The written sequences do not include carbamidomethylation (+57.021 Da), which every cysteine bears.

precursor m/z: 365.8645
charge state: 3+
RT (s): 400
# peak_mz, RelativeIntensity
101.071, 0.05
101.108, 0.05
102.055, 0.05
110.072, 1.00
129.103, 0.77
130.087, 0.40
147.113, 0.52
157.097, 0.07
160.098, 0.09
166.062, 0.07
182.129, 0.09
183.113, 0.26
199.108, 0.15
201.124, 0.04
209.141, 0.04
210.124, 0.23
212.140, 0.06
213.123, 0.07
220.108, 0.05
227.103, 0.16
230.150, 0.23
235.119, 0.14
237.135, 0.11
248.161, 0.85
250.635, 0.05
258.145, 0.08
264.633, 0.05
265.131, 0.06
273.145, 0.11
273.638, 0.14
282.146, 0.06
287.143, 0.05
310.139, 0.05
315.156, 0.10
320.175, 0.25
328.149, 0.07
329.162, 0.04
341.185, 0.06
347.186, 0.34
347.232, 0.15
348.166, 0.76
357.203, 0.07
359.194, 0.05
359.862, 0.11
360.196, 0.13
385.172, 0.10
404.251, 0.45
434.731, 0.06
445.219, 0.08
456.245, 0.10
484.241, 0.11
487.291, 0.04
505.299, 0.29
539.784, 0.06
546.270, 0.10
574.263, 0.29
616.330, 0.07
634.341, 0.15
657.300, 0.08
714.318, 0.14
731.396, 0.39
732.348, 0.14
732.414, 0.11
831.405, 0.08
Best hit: QVHPETGVTK (confidence 99%)
Formula: C47H78N14O16; Calculated monoisotopic mass: 1094.5720 Da; Precursor mass error: -0.3 ppm; Intensity explained: 81%; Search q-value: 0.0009; Neutral mass: 1094.572 Da; Stretches of unproven order: Q1-V2
Explained peaks:
101.071 → a1+
101.108 → imm K
102.055 → imm E
110.072 → imm H
129.103 → y1-H2O+
130.087 → y1-NH3+
147.113 → y1+
157.097 → internal GV
183.113 → internal VT-H2O
199.108 → internal PE-CO
201.124 → internal VT
209.141 → internal VH-CO
210.124 → b2-H2O+
227.103 → internal PE
230.150 → y2-H2O+
235.119 → internal HP
237.135 → internal VH
248.161 → y2+
258.145 → internal TGV
287.143 → b5-H2O++
310.139 → internal PET-H2O
328.149 → internal PET
347.186 → b3-H2O+
347.232 → y3+
348.166 → b3-NH3+
359.194 → internal TGVT
359.862 → precursor-H2O+++
360.196 → precursor-H2O+++ isotope
385.172 → internal PETG
404.251 → y4+
434.731 → y8++
445.219 → b4-NH3+
484.241 → internal PETGV
487.291 → y5-H2O+
505.299 → y5+
574.263 → b5-NH3+
616.330 → y6-H2O+
634.341 → y6+
731.396 → y7+
831.405 → b8-NH3+

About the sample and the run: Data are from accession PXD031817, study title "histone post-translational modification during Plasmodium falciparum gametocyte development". Species sampled: Plasmodium falciparum 3D7. Saponin-released gametocytes lysed in Triton buffer; histones acid-extracted (0.25 M HCl), TCA-precipitated, separated by SDS-PAGE, three gel slices digested with trypsin, chymotrypsin or elastase; NanoAcquity nanoLC coupled to Q Exactive Plus Orbitrap MS/MS. Sample details: strain: 3D7; material: gametocytes; extract: acid-extracted histones, in-gel digest. Protease: trypsin. The experiment used Q Exactive Plus as its mass spectrometer.